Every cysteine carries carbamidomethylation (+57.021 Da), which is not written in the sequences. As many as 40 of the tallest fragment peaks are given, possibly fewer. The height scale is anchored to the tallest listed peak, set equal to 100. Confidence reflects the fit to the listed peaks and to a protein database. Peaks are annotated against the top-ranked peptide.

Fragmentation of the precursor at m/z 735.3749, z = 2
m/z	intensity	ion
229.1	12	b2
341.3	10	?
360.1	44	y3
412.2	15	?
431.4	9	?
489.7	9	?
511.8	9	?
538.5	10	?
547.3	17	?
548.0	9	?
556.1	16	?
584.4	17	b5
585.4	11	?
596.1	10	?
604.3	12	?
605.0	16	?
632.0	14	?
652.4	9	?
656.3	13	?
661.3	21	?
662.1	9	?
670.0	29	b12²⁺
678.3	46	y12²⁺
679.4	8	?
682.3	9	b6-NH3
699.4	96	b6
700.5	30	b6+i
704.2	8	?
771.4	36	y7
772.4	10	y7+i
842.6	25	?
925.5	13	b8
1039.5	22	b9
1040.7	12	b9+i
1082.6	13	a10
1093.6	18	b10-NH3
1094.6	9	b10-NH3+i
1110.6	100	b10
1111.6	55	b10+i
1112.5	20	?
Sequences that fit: {"DLARKDPENAPML": "confident"}
Mods: none; Formula: C62H104N18O21S; Backbone bonds with an ion: 8 of 12; From protein: Actin-related protein 2/3 complex subunit 2 (arc2, O14241); Protein positions: 135-147; Organism: Schizosaccharomyces pombe; Residues whose order the peaks leave open: A3-K5, P7-E8, P11-M12

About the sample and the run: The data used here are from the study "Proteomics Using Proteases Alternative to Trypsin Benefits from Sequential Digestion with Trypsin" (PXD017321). Sample origin: Schizosaccharomyces pombe OY26. Conditions of this sample: strain: oy26; material: whole cell lysate; extract: in-gel digest with AspN. Peptides were produced with Asp-N as the protease. How were the spectra acquired? On LTQ Orbitrap Elite, using CID. The fragment scans are low resolution (about ±0.5 m/z).